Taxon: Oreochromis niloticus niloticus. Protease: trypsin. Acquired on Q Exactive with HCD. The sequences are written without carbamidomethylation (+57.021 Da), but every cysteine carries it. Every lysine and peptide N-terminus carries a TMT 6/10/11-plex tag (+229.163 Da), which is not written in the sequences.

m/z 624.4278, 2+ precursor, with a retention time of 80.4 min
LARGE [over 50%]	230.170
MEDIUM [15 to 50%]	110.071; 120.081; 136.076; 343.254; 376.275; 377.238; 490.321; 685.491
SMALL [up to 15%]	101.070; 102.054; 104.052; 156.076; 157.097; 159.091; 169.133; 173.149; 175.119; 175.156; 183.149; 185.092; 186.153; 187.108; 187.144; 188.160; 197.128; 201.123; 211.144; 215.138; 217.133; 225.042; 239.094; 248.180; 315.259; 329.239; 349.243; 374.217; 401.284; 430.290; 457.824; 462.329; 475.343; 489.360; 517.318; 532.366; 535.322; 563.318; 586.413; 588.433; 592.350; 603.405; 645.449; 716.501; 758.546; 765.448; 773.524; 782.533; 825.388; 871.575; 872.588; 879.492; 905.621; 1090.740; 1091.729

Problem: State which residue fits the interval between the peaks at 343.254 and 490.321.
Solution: The separation is 147.067, consistent with phenylalanine (F) at residue mass 147.068.

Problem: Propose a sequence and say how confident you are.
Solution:
1) LFILGVK, probability 0.99

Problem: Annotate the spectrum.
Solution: {"120.08": "imm(F)", "230.17": "intact tag", "315.26": "a1", "343.25": "b1", "376.28": "y1", "462.33": "a2", "475.34": "y2", "490.32": "b2", "532.37": "y3", "603.41": "b3", "645.45": "y4", "872.59": "b6"}

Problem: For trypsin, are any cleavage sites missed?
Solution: Count: 0.

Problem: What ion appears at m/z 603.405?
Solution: m/z: 603.405 | Ion: b3 | Description: the first 3 residues (LFI), charge 1+

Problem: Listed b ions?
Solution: b1, b2, b3 and b6.

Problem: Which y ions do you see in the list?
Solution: y1, y2, y3 and y4.